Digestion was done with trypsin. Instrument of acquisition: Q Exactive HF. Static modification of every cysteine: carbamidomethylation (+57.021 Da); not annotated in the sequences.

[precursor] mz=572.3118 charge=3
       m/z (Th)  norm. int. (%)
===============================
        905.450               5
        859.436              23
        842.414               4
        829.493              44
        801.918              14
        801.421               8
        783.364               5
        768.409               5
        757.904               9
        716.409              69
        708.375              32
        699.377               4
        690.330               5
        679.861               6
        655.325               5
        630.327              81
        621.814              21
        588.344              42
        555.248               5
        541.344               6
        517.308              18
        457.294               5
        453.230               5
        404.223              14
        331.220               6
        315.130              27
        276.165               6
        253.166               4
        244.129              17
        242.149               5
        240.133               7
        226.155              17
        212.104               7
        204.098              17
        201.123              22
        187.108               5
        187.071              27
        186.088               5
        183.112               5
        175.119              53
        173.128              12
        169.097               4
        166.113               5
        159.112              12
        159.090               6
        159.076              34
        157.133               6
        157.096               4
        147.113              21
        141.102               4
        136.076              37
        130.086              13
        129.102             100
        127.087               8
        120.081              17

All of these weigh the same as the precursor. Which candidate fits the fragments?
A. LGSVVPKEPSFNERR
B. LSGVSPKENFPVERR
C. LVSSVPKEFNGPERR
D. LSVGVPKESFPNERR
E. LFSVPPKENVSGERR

The peptide is LSVGVPKESFPNERR (D).

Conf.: firm, 99%
Ion assignments:
- 175.12: y1
- 331.22: y2
- 166.11: y2++
- 905.45: y7
- 453.23: y7++
- 630.33: y10++
- 679.86: y11++
- 708.38: y12++
- 757.90: y13++
- 801.42: y14++
- 201.12: b2
- 621.81: y10-NH3++
- 183.11: b2-H2O
- 173.13: a2
- 244.13: internal SVG
- 120.08: imm. F
- 801.92: y14++ iso1